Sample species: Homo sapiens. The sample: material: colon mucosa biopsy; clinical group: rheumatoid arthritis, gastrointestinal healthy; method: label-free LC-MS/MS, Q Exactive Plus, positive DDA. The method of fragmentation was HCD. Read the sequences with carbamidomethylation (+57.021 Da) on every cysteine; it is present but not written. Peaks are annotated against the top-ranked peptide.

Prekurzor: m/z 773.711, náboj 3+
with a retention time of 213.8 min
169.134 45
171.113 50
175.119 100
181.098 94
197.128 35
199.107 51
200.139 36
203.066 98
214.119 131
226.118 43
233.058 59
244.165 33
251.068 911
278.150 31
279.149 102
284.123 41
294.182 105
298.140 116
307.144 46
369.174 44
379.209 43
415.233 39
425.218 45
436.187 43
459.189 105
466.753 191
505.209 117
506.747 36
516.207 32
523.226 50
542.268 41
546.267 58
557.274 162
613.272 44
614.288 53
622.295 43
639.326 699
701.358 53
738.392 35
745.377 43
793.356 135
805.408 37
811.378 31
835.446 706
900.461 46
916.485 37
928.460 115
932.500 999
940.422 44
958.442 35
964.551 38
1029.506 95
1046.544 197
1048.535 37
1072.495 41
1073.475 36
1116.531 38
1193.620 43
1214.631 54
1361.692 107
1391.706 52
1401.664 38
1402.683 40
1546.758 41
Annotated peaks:
mz,ion
175.119,y1 +R
379.209,y3 +FG
542.268,y4 +Y
639.326,y5 +P
738.392,y6 +V
835.446,y7 +P
932.500,y8 +P
466.753,y8^2+
1046.544,y9 +N
1193.620,y10 +F
1391.706,y12 +PT
203.066,b2 +N[+0.9840]S
622.295,y5-NH3
1029.506,y9-NH3
298.140,b3-H2O
169.134,PV-CO internal
171.113,PT-CO internal
181.098,PT-H2O internal
197.128,PV internal
199.107,PT internal
284.123,EGP internal
294.182,PPV internal
459.189,PTME internal
557.274,PPTFN internal
Plausible peptides:
- N[+0.9840]SLPTMEGPPTFNPPVPYFGR (prob. 99%)
Modified residues: deamidation on N1
Elemental formula: C107H155N25O31S
Calculated monoisotopic mass: 2318.1042 Da
Source protein: Galectin-4 (LGALS4, P56470)
Position in protein: 177-197
Protein's organism: Homo sapiens
Precursor neutral mass: 2318.111 Da
Residues whose order the peaks leave open: N1-S2, L3-P9, P10-T11, F19-G20